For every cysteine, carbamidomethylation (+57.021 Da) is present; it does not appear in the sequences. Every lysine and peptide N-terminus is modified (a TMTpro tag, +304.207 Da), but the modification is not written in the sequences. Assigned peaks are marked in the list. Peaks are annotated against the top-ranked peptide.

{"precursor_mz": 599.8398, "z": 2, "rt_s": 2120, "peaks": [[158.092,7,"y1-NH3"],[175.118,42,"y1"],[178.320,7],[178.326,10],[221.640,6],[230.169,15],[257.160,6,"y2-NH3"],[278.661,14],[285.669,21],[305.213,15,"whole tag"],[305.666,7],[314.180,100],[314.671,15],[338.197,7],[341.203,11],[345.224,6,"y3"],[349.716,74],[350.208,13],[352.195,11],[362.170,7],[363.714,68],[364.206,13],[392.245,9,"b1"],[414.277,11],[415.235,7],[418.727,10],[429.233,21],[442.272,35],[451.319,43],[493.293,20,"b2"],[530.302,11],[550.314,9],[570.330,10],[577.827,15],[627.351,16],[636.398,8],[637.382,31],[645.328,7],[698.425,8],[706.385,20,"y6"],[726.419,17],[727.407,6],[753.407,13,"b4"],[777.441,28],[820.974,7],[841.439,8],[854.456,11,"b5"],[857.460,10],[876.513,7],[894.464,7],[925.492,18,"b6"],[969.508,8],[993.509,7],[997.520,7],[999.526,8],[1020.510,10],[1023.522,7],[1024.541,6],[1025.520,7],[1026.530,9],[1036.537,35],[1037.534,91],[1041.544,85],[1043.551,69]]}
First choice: STPYTAVR
Estimated confidence: 90%
Also possible: none found
Monoisotopic mass: 1197.6678 Da | Error: -2.3 ppm | Bonds covered: 6 of 7 | Protein match: Protein RER1 (RER1, O15258) | Protein positions: 36-43 | Species: Homo sapiens | Measured neutral mass: 1197.665 Da | Residues whose order the peaks leave open: P3-Y4

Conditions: Sampled organism(s): Homo sapiens. Sample details: strain: SK-N-BE(2)C; material: cells; medium: DMEM with 10% fetal bovine serum; mixed conditions: Regorafenib vs DMSO vehicle, DHODH shRNA knockdown vs LacZ control; fraction: fraction 7. The proteins underwent trypsin digestion. The instrument was Orbitrap Fusion Lumos, and the fragmentation method was HCD.